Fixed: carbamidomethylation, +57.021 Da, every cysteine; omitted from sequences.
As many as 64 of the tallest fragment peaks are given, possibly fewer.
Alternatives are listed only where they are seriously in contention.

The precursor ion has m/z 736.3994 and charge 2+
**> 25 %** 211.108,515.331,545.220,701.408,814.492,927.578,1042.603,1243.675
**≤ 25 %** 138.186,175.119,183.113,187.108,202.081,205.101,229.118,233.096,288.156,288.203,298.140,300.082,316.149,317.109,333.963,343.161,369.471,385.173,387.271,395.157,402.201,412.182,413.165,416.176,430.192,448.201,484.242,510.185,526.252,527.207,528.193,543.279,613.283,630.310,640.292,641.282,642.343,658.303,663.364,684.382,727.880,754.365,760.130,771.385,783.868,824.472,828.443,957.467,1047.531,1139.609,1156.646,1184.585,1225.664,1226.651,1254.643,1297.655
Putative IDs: {"[Acetyl]-SVSNDLIWQVIR": 0.99}
Mods: acetylation on the N-terminus; Monoisotopic mass: 1470.7831 Da; Precursor error: +0.8 ppm; Cleavages seen: 10 of 11; Source protein: Large ribosomal subunit protein eL28 (rpl44, O14069); Species: Schizosaccharomyces pombe
Explained peaks:
y1: 175.119
VS internal: 187.108
SN internal: 202.081
b2-18: 211.108
b2: 229.118
a3: 288.156
y2: 288.203
b3-18: 298.140
b3: 316.149
SND internal: 317.109
NDL internal: 343.161
y3: 387.271
b4-18: 412.182
b4-17: 413.165
VSND internal: 416.176
b4: 430.192
y4: 515.331
b5-18: 527.207
b5-17: 528.193
b5: 545.220
a6: 630.310
b6-18: 640.292
b6-17: 641.282
b6: 658.303
y11-17^2: 663.364
y5-17: 684.382
y5: 701.408
p-17^2: 727.880
b7-17: 754.365
b7: 771.385
y6: 814.492
y7: 927.578
b8: 957.467
y8: 1042.603
y9-17: 1139.609
y9: 1156.646
b10: 1184.585
y10-18: 1225.664
y10-17: 1226.651
y10: 1243.675

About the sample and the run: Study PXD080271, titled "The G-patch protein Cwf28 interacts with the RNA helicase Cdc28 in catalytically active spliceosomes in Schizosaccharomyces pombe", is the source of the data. In terms of species, the sample is from Schizosaccharomyces pombe. Conditions of this sample: strain: h- cwf28-TAP::KanMX4; genotype: Cwf28 C-terminally TAP-tagged; material: tandem affinity purification eluate from cells; treatment: bait: Cwf28-TAP; medium: YE + 5S, 32 °C; extract: tandem affinity purification, tryptic digest. Protein digestion was performed with trypsin. Instrument: LTQ Orbitrap Elite (fragmentation by HCD).